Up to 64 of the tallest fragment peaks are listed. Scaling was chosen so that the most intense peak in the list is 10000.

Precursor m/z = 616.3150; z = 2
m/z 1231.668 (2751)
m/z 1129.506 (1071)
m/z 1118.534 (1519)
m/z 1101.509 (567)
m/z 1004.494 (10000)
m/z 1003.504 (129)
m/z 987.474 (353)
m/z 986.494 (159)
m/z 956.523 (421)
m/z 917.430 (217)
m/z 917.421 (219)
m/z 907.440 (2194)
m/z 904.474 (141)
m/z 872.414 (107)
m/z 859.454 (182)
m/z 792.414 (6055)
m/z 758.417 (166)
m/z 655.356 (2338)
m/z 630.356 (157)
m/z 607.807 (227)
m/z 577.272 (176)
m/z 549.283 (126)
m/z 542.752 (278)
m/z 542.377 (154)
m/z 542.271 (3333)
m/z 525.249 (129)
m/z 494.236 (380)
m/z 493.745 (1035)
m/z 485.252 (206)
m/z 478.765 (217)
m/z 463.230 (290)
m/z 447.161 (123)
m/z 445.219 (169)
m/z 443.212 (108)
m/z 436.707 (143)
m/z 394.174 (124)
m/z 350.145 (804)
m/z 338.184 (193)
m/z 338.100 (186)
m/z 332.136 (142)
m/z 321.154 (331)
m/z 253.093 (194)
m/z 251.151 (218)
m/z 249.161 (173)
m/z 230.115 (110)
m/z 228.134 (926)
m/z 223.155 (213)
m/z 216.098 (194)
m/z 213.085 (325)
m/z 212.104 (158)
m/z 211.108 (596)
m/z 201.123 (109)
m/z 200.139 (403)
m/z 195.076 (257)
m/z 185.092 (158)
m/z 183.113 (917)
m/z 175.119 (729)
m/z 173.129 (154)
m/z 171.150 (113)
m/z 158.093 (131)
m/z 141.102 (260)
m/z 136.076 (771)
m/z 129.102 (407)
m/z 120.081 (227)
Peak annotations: 175.119 (y1 +R) | 338.184 (y2 +Y) | 485.252 (y3 +F) | 542.271 (y4 +G) | 655.356 (y5 +I) | 792.414 (y6 +H) | 907.440 (y7 +D) | 1004.494 (y8 +P) | 1118.534 (y9 +N) | 228.134 (b2 +IN) | 577.272 (b5 +PDH) | 158.093 (y1-NH3) | 321.154 (y2-NH3) | 525.249 (y4-NH3) | 445.219 (y7-H2O(2+)) | 987.474 (y8-NH3) | 493.745 (y8-H2O(2+)) | 494.236 (y8-NH3(2+)) | 1101.509 (y9-NH3) | 211.108 (b2-NH3) | 200.139 (a2) | 607.807 (p-NH3(2+)) | 185.092 (int. PD-CO) | 212.104 (int. NP) | 213.085 (int. PD) | 223.155 (int. HI-CO) | 251.151 (int. HI) | 253.093 (int. DH) | 350.145 (int. PDH) | 463.230 (int. PDHI) | 120.081 (F immonium) | 136.076 (Y immonium)
Top candidate: INPDHIGFYR, 0.99
Mods: none
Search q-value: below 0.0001
Observed mass: 1230.615 Da
Order not shown by the fragments: none

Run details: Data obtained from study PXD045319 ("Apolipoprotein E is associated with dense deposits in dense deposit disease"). This sample is of Homo sapiens origin. Recorded for this sample: material: laser-microdissected glomeruli (FFPE kidney biopsy). The protease used was trypsin.